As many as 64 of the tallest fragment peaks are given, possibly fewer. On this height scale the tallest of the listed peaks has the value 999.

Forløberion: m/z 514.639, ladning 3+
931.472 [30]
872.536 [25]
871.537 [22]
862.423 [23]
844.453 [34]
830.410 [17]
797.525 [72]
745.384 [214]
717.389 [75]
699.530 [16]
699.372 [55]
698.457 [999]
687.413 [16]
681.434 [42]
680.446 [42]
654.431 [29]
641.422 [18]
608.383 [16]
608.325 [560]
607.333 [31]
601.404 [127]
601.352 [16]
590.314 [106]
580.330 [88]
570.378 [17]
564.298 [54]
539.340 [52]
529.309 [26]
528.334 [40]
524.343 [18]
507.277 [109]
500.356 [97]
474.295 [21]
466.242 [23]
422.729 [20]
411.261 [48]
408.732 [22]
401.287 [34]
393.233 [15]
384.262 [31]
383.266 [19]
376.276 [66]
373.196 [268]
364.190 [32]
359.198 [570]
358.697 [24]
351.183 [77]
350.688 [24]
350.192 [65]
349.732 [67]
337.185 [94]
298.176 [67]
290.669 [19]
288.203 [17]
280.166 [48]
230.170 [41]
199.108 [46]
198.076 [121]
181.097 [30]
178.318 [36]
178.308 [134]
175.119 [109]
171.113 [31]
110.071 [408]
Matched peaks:
110.071	imm H
171.113	internal-PT-CO
175.119	y1+
181.097	internal-PT-H2O
199.108	internal-PT
230.170	intact tag
280.166	internal-VPT-H2O
288.203	y2+
298.176	internal-VPT
349.732	y6++
364.190	b4-H2O++
373.196	b4++
384.262	y3-NH3+
393.233	b1+
401.287	y3+
411.261	internal-PTVI
422.729	b5++
500.356	y4+
507.277	b2+
524.343	internal-PTVIL
580.330	a3+
590.314	b3-H2O+
601.404	y5+
608.325	b3+
680.446	y6-H2O+
681.434	y6-NH3+
698.457	y6+
717.389	a4+
745.384	b4+
797.525	y7+
844.453	b5+
Candidate: (tmt)-YNTHVPTVILR
Match probability: 99%
Modified residues: a TMT 6/10/11-plex tag on the N-terminus | Calculated monoisotopic mass: 1540.8929 Da | Explained intensity: 68% | Bond coverage: 10 of 10 | Peptide ends: one end was not made by the enzyme | Residues the ladder does not order: none

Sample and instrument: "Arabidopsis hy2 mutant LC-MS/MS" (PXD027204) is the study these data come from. Sample species: Arabidopsis thaliana. enzyme=trypsin. Instrument used: Orbitrap Fusion Lumos. Fragmentation used: HCD.